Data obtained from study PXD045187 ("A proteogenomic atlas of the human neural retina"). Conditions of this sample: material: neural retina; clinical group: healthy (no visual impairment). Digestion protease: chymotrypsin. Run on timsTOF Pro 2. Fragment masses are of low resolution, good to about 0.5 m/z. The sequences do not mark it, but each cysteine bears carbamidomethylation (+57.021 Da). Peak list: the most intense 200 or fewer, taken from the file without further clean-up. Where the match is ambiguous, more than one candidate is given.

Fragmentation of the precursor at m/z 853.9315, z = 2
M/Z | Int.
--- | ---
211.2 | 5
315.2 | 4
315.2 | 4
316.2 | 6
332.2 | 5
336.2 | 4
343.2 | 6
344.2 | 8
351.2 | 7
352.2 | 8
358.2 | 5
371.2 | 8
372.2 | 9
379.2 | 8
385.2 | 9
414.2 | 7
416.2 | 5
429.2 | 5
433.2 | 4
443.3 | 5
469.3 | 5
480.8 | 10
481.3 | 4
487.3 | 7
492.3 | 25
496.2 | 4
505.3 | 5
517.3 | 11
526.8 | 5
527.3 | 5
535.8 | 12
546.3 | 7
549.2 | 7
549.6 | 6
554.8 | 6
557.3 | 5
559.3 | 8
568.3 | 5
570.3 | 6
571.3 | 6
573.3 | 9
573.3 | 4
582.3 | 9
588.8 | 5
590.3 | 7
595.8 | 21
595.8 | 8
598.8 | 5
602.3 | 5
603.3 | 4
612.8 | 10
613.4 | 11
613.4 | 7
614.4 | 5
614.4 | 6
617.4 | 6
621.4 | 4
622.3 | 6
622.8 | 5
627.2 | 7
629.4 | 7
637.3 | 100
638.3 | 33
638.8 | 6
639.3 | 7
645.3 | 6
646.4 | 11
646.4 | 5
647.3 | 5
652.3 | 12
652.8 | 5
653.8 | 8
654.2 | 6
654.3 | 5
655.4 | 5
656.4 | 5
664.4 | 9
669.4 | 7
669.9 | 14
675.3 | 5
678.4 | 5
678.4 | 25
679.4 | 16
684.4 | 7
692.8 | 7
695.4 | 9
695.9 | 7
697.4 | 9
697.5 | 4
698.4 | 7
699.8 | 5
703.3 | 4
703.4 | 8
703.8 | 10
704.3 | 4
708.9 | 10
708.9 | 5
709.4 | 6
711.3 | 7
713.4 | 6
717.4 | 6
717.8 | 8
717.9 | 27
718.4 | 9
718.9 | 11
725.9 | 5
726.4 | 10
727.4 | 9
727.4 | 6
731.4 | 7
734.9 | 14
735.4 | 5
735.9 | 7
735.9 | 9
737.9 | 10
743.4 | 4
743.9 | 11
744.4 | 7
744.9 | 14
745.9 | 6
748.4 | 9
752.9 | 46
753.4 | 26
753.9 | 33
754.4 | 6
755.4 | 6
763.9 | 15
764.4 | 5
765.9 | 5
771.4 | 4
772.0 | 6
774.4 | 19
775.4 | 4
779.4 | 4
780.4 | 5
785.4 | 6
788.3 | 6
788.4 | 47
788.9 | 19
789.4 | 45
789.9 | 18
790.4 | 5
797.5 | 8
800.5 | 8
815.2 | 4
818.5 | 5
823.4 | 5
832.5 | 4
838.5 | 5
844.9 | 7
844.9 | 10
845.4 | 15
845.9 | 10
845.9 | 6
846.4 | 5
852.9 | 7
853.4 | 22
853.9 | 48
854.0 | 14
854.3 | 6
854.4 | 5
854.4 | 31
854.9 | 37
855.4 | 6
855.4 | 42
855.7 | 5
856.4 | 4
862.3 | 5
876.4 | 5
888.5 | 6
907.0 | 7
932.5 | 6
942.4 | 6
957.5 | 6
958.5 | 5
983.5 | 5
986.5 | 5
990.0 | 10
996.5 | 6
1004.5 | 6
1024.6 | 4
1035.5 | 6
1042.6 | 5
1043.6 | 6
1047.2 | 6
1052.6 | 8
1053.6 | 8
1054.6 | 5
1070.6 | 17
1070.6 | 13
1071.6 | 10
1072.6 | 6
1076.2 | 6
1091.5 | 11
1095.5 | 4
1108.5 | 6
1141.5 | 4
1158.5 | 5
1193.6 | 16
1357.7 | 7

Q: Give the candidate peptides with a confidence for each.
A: {"GAHILGPGAGEMVNEAAL": "99%"}

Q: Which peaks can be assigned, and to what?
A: 351.2 [a4], 379.2 [b4], 385.2 [y4-H2O], 492.3 [b5], 517.3 [y5], 549.2 [b6], 646.4 [b7], 703.4 [b8], 752.9 [b16++], 774.4 [b9], 775.4 [b9 M+1], 788.4 [b17++], 844.9 [parent-H2O++], 876.4 [y8], 986.5 [y10-H2O], 1004.5 [y10], 1091.5 [b12], 1158.5 [y12]

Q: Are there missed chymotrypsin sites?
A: The number of missed sites is 1: after L5.

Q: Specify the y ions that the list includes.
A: y5, y8, y10 and y12.

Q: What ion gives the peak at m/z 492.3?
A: The peak at m/z 492.3 is assigned to b5, which represents the first 5 residues (GAHIL), charge 1+.

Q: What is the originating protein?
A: Dihydrolipoyl dehydrogenase, mitochondrial (DLD, P09622), residues 452 to 469.